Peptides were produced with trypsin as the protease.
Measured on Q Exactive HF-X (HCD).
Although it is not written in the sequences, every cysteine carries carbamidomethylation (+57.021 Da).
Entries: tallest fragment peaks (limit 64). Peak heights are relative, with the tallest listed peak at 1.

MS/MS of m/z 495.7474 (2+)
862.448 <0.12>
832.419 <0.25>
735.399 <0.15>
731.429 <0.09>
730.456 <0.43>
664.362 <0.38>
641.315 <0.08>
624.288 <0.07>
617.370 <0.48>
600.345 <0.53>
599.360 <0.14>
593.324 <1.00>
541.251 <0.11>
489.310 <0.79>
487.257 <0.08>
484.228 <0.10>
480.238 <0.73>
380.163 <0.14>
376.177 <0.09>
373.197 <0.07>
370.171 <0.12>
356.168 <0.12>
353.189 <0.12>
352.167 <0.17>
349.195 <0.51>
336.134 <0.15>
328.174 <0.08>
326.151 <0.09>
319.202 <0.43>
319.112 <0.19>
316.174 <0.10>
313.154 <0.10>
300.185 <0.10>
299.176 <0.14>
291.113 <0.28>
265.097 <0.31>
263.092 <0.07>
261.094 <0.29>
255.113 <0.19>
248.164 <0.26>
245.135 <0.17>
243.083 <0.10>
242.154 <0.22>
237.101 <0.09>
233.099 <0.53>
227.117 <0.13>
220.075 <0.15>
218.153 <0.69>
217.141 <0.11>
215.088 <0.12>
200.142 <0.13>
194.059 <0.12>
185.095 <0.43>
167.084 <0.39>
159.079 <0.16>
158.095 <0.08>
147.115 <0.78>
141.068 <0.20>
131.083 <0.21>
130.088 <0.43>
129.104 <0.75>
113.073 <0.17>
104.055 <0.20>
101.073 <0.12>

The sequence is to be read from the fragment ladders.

Converting the precursor at m/z 495.7474 (2+) to neutral mass gives 989.480 Da.

The y ladder begins at 19.018 (water plus a proton) and is read from the C-terminus:
y1 147.115: +128.097 = K
y2 218.153: +71.038 = A
y3 349.195: +131.042 = M
y4 480.238: +131.043 = M
y5 593.324: +113.086 = L/I
y6 664.362: +71.038 = A
y7 735.399: +71.037 = A
y8 832.419: +97.020 = N(-17.03)
Spacing between the final y ion and MH+: 158.07 = possibly A + S, or G + T (order not shown)

Reading, N- to C-terminus: <158.07>N[-17.0265]AALMMAK (unresolved stretches are given as masses). Each L may be isoleucine.

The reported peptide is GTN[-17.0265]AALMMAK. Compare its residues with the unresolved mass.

GT accounts for the 158.07 gap (calc. 158.069).
Its calculated mass is 989.467 Da, and the precursor gives 989.480.

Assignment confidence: 0.90
Identified fragments: 104.055 M immonium | 129.104 y1-H2O | 130.088 y1-NH3 | 131.083 a2 | 141.068 b2-H2O | 147.115 y1 | 159.079 b2 | 200.142 y2-H2O | 218.153 y2 | 316.174 ALM internal | 349.195 y3 | 353.189 N[-17.0265]AAL internal | 376.177 LMM internal | 380.163 b5-H2O | 480.238 y4 | 593.324 y5 | 624.288 b7-H2O | 664.362 y6 | 735.399 y7 | 832.419 y8